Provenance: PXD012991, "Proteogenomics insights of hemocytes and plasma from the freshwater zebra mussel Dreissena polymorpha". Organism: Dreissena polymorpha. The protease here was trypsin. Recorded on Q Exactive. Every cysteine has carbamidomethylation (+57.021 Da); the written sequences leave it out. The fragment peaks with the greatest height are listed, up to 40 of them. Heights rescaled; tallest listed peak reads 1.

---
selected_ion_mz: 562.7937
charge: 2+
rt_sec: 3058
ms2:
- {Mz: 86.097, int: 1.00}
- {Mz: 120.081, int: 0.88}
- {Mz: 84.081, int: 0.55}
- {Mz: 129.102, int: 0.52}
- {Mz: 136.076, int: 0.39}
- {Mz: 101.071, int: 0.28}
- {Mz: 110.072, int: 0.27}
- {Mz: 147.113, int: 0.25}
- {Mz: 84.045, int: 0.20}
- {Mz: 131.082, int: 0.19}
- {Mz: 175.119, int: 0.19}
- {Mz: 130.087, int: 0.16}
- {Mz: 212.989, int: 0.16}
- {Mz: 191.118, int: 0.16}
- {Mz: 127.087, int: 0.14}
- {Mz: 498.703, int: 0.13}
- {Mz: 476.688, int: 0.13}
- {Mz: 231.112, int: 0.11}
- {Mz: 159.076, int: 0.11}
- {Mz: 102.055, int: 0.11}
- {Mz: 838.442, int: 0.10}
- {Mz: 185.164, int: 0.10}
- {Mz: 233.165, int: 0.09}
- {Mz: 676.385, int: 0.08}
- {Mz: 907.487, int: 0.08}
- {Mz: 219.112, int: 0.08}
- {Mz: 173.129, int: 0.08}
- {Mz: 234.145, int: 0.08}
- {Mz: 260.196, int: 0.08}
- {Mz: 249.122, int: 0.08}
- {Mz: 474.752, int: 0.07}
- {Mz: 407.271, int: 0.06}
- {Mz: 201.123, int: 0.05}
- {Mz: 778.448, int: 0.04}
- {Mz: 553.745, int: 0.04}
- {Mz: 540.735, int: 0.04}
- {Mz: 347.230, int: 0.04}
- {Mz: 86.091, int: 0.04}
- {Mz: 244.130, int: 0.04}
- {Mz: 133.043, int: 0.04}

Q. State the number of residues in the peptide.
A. Residue count: 10.

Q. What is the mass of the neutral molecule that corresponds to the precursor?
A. Neutral mass = 2 × (m/z − 1.00728) = 1123.573 Da.

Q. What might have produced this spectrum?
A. SAQACSLFLK [confident, 98%]

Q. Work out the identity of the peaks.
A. 84.045 immonium Q-NH3, 84.081 immonium K-NH3, 86.097 immonium L/I, 101.071 immonium Q, 120.081 immonium F, 129.102 y1-H2O, 130.087 y1-NH3, 131.082 a2, 133.043 immonium C(cam), 147.113 y1, 159.076 b2, 173.129 int. SL-CO, 201.123 int. SL, 260.196 y2, 407.271 y3, 474.752 y8-H2O++, 838.442 y7

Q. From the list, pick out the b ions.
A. b2.